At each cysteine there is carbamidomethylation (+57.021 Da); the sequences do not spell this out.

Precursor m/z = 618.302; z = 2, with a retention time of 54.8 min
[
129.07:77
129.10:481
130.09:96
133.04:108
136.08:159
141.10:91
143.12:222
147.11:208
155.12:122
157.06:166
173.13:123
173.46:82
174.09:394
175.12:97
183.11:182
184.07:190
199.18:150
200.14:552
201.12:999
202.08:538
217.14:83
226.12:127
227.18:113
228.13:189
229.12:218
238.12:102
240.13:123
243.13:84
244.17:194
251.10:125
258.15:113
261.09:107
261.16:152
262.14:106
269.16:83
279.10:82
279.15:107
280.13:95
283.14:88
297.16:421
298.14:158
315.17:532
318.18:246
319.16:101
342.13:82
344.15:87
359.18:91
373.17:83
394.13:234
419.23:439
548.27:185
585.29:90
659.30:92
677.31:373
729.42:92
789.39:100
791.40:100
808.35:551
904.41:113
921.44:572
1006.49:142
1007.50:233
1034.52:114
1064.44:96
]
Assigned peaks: 129.10 = y1-H2O, 130.09 = y1-NH3, 147.11 = y1, 173.13 = int. SI-CO, 174.09 = a2, 183.11 = int. SI-H2O, 184.07 = b2-H2O, 199.18 = int. IL-CO, 201.12 = int. SI, 202.08 = b2, 227.18 = int. IL, 261.09 = int. ME, 261.16 = y2, 297.16 = b3-H2O, 298.14 = b3-NH3, 315.17 = b3, 318.18 = y3, 419.23 = y4, 548.27 = y5, 659.30 = y6-H2O, 677.31 = y6, 808.35 = y7, 904.41 = y8-NH3, 921.44 = y8, 1034.52 = y9
Candidates: {"NSILMEETGNK": 0.99}
Monoisotopic mass: 1234.5864 Da
Share of listed intensity explained: 59%
Protein's organism: Fusobacterium nucleatum
Neutral mass: 1234.589 Da

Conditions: Source species: Fusobacterium nucleatum subsp. nucleatum ATCC 23726. Recorded for this sample: strain: ATCC 23726; material: cells; genome: NZ_CP028109.1. Protein digestion was performed with trypsin. The spectra come from Orbitrap Fusion, and fragmentation was by HCD.